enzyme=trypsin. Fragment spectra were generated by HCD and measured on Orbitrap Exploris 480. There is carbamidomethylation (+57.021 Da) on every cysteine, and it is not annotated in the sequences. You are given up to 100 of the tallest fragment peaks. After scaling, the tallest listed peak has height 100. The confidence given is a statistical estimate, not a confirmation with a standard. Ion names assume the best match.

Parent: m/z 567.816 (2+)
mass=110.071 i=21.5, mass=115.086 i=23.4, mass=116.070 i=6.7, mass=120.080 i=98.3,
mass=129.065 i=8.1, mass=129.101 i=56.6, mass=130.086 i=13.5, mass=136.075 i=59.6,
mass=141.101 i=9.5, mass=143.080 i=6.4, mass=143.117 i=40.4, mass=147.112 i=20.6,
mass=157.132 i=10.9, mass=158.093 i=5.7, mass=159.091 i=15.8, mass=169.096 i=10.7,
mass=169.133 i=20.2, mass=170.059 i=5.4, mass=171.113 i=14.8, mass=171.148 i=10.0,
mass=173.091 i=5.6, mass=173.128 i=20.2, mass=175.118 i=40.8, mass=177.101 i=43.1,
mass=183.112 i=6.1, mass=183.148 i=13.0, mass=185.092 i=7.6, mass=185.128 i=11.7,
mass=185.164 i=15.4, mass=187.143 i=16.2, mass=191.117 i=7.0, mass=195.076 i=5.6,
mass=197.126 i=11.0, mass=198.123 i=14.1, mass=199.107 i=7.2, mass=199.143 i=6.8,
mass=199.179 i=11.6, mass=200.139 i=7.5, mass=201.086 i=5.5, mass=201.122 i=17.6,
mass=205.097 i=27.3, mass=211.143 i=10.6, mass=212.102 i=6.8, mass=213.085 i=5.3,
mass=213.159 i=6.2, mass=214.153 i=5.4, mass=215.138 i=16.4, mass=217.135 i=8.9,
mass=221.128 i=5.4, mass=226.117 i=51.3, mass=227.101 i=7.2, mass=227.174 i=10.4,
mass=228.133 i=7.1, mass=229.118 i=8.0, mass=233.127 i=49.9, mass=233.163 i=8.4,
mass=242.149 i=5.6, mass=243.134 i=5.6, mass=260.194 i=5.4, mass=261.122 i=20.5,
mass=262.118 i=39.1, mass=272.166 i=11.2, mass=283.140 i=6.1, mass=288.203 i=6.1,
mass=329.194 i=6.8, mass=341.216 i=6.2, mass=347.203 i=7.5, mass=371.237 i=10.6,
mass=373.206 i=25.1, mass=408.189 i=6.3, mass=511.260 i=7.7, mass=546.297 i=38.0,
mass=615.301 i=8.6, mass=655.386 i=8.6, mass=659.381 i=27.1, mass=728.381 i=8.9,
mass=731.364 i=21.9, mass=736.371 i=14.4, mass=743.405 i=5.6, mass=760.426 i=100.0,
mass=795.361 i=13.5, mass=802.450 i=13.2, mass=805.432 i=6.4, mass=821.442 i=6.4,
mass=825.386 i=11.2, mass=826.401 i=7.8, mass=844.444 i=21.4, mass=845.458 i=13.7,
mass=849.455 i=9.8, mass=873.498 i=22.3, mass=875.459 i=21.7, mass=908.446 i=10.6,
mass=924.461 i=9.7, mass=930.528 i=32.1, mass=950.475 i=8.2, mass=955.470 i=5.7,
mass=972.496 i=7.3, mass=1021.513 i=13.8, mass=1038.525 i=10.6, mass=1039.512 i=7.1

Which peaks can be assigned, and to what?
imm. F 120.080 | y1-17 158.093 | y1 175.118 | a2 177.101 | b2 205.097 | b3 262.118 | y2 288.203 | y5 546.297 | y6 659.381 | y7-17 743.405 | y7 760.426 | y9 930.528

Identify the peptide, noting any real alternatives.
GFGITLGNSLR - 0.99

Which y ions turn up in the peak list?
y1, y2, y5, y6, y7 and y9.

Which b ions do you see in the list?
b2 and b3.

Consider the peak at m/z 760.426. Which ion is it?
m/z 760.426 corresponds to y7, i.e. the last 7 residues (TLGNSLR), charge 1+.

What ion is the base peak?
m/z 760.426 is assigned as y7, that is, the last 7 residues (TLGNSLR), charge 1+.